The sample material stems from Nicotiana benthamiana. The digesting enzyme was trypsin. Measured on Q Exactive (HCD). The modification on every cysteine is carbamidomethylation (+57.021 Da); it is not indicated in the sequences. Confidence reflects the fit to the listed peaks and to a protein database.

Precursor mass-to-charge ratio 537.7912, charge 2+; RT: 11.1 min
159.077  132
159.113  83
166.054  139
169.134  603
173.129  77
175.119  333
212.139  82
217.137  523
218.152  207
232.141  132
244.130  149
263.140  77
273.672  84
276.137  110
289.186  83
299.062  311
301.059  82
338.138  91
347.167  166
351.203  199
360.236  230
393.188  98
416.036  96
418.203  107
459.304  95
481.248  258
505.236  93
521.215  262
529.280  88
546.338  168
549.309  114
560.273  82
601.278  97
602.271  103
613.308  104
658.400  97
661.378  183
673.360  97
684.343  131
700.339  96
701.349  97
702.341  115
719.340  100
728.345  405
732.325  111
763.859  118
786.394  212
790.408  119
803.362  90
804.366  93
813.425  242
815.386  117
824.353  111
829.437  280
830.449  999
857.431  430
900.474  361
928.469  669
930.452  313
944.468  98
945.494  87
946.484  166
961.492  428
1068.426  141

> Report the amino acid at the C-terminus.
Lysine, written K.

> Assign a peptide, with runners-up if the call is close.
  LMGDRVNAAK [0.99]

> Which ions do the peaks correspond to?
a_2 (217.14); y_2 (218.15); y_3 (289.19); y_9++ (481.25); p-NH3++ (529.28); y_6 (658.40); b_7 (786.39); y_8-NH3 (813.43); a_8 (829.44); y_8 (830.45); b_8 (857.43); a_9 (900.47); b_9 (928.47); y_9-NH3 (944.47); y_9 (961.49)

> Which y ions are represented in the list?
y2, y3, y6, y8 and y9.

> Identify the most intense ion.
The identity of the m/z 830.449 peak is y_8: the last 8 residues (GDRVNAAK), charge 1+.

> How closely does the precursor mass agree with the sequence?
Error in ppm: +2.5 (calculated m/z 537.7899).

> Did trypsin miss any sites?
Yes: after R5 (1 in all).